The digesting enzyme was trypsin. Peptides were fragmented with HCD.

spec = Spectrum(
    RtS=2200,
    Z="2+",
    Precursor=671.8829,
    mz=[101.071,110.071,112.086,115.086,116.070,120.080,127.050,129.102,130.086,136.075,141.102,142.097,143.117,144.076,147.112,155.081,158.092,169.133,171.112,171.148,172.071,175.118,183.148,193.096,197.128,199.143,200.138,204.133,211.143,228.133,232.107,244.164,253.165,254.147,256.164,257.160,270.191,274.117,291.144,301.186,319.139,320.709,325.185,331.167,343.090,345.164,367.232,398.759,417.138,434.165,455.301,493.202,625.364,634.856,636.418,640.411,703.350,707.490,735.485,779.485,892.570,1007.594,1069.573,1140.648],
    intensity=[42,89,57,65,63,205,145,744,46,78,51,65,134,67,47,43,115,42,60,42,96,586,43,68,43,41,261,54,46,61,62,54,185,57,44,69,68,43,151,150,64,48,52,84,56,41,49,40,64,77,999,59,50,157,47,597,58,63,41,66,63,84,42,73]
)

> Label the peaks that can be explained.
m/z 112.086: R-NH3 immonium
m/z 120.080: F immonium
m/z 144.076: a1+
m/z 155.081: internal PG
m/z 158.092: y1-NH3+
m/z 172.071: b1+
m/z 175.118: y1+
m/z 254.147: internal PGV
m/z 257.160: y2-NH3+
m/z 270.191: internal LR
m/z 291.144: a2+
m/z 319.139: b2+
m/z 320.709: y6++
m/z 367.232: internal PGVI
m/z 398.759: y7++
m/z 417.138: b3-NH3+
m/z 434.165: b3+
m/z 455.301: y8++
m/z 640.411: y6+
m/z 703.350: b5+
m/z 779.485: y7-NH3+
m/z 892.570: y8-NH3+
m/z 1007.594: y9-NH3+
m/z 1069.573: b9+

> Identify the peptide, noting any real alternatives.
[+57.0215]-NFDLRPGVIVR
Assignment confidence: 0.85